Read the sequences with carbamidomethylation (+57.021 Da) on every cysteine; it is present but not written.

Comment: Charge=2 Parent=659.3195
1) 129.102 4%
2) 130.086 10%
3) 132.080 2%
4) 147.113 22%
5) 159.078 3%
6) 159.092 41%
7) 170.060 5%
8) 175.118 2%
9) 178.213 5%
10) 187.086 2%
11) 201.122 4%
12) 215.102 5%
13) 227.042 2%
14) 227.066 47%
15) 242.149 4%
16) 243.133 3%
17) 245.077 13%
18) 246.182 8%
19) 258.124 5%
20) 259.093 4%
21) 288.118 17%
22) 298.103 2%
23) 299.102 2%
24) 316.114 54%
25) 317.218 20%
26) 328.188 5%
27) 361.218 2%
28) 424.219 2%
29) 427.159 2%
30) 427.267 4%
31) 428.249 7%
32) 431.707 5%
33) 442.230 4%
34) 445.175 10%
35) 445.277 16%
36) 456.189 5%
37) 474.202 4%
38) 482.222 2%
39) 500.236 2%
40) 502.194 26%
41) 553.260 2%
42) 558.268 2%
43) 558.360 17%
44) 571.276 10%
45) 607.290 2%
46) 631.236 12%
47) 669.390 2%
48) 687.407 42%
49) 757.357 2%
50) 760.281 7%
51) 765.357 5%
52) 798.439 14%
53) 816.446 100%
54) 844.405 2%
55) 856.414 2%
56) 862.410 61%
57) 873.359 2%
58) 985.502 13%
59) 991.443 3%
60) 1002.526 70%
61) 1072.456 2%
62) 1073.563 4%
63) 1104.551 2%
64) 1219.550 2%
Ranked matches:
#1 [Acetyl]-SDAWEEIQAVK, probability 99%
Molecular formula: C58H88N14O21
Calculated mass: 1316.6248 Da
Mass error: -0.3 ppm
Bond coverage: 9 of 10
Peak identities: 129.10 is y1-18; 130.09 is y1-17; 147.11 is y1; 159.09 is immonium W; 227.07 is b2-18; 242.15 is IQ internal; 243.13 is EI internal; 245.08 is b2; 246.18 is y2; 258.12 is AW internal; 259.09 is EE internal; 288.12 is a3; 298.10 is b3-18; 316.11 is b3; 317.22 is y3; 427.16 is WEE-18 internal; 427.27 is y4-18; 428.25 is y4-17; 442.23 is EIQA internal; 445.18 is WEE internal; 445.28 is y4; 474.20 is a4; 500.24 is EEIQ internal; 502.19 is b4; 558.36 is y5; 631.24 is b5; 669.39 is y6-18; 687.41 is y6; 760.28 is b6; 798.44 is y7-18; 816.45 is y7; 873.36 is b7; 985.50 is y8-17; 1002.53 is y8; 1072.46 is b9; 1073.56 is y9

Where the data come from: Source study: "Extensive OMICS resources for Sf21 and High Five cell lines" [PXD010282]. Organisms in this study: Spodoptera frugiperda and Trichoplusia ni. The sample: strain: High Five; material: cells; extract: tryptic peptides, high pH reversed-phase prefractionated; method: MaxQuant Andromeda peak list, HCD FTMS. Digestion: trypsin. Fragments with a clear isotope pattern were recalculated as singly charged ions.